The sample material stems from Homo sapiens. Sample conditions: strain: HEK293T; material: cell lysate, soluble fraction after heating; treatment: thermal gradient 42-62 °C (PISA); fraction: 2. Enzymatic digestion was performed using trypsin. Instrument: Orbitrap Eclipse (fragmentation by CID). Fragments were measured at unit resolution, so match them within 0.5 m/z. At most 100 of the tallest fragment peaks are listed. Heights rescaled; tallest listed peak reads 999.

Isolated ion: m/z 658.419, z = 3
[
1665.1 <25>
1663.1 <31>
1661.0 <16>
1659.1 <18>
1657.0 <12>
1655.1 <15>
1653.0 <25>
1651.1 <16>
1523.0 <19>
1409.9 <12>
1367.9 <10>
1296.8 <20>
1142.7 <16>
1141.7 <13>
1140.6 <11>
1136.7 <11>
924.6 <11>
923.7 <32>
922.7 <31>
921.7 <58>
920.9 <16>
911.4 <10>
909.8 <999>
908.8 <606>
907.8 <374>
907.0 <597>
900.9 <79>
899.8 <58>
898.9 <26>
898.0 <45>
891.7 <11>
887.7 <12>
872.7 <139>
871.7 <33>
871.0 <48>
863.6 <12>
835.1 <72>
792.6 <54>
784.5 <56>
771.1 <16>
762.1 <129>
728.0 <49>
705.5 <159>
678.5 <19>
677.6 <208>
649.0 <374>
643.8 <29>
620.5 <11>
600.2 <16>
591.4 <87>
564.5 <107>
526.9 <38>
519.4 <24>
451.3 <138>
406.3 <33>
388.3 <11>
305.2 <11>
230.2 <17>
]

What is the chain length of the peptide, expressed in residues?
It contains 9 residues.

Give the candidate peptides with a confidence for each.
[TMTpro]-TLTK[TMTpro]EDIIK[TMTpro] (99%)

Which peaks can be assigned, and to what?
406.3: b1; 451.3: y1; 519.4: b2; 526.9: b4(2+); 564.5: y2; 591.4: b5(2+); 620.5: b3; 649.0: b6(2+); 677.6: y3; 678.5: y3 13C; 705.5: b7(2+); 728.0: y7(2+); 762.1: b8(2+); 784.5: y8(2+); 792.6: y4; 921.7: y5; 922.7: y5 13C; 1296.8: b6; 1409.9: b7; 1523.0: b8